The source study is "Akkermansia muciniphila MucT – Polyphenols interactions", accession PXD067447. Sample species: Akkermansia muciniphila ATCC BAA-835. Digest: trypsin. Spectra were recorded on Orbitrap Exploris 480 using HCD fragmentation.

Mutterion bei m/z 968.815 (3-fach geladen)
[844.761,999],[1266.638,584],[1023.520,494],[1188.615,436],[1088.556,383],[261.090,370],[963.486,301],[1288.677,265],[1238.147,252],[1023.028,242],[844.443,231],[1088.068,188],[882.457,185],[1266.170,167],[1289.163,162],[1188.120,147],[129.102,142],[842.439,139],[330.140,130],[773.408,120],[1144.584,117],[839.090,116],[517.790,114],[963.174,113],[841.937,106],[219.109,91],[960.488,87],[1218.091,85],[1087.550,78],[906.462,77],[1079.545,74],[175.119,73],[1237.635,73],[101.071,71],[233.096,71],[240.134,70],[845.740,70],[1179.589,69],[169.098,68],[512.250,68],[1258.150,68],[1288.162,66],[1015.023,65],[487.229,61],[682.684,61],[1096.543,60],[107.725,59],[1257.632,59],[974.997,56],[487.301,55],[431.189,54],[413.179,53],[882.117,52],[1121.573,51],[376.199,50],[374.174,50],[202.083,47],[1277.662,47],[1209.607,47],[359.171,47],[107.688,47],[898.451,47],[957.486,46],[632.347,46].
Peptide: MEIPFNQPHQHGPELDYIRDAIQR, probability 90%
Modified residues: none
Elemental formula: C128H194N38O38S
Share of listed intensity explained: 23%
Cleavages seen: 8 of 23
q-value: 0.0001
Source protein: TDP-4-keto-6-deoxy-D-glucose transaminase (Amuc_0501, B2UNW9)
Protein positions: 1-24
Order taken from the database: M1-E2, P4-Q7, P8-Q10, G12-D16, Y17-D20, A21-Q23
Peak assignments: 101.07 (immonium Q), 175.12 (y1+), 233.10 (a2+), 261.09 (b2+), 374.17 (b3+), 487.30 (y4+), 517.79 (y8++), 773.41 (y13++), 841.94 (y14++), 842.44 (y14++ isotope), 882.12 (y22+++), 1023.03 (y17++), 1023.52 (y17++ isotope), 1257.63 (y21-NH3++)